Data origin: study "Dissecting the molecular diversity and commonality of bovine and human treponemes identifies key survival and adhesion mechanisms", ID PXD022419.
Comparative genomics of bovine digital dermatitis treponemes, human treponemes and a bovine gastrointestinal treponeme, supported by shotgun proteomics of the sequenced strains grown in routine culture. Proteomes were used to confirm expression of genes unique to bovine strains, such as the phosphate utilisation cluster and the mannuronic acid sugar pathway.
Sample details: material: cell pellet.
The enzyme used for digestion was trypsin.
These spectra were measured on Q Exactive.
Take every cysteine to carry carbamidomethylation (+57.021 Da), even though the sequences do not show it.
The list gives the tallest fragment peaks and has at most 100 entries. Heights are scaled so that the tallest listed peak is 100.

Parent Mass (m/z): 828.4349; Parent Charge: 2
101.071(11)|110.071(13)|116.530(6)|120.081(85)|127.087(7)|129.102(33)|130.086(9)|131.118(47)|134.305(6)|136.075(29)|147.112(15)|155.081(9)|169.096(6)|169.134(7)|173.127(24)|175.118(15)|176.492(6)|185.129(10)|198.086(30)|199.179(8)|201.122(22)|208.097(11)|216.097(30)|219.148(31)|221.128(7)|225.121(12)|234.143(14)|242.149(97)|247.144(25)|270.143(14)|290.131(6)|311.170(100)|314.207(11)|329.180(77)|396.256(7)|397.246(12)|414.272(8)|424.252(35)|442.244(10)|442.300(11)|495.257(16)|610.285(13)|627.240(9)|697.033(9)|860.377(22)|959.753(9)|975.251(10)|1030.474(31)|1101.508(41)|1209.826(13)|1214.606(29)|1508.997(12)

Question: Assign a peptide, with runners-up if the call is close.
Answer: IQSIIAGISYDNFSK, 0.99

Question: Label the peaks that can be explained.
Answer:
m/z 101.07: Imm-Q
m/z 120.08: Imm-F
m/z 129.10: y1-H2O
m/z 130.09: y1-NH3
m/z 136.08: Imm-Y
m/z 147.11: y1
m/z 173.13: SI-CO internal
m/z 185.13: IA internal
m/z 198.09: QS-H2O internal
m/z 201.12: SI internal
m/z 216.10: QS internal
m/z 225.12: b2-NH3
m/z 234.14: y2
m/z 242.15: b2
m/z 311.17: b3-H2O
m/z 314.21: SII internal
m/z 329.18: b3
m/z 424.25: b4-H2O
m/z 495.26: y4
m/z 610.29: y5
m/z 860.38: y7
m/z 1030.47: y9
m/z 1101.51: y10
m/z 1214.61: y11

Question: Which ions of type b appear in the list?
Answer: b2 and b3.

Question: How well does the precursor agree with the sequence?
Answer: Against the calculated m/z of 828.4356, the error is -0.8 ppm.

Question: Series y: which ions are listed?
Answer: y1, y2, y4, y5, y7, y9, y10 and y11.

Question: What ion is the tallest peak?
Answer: m/z 311.170 is assigned as b3-H2O, that is, the first 3 residues (IQS), charge 1+ after loss of water.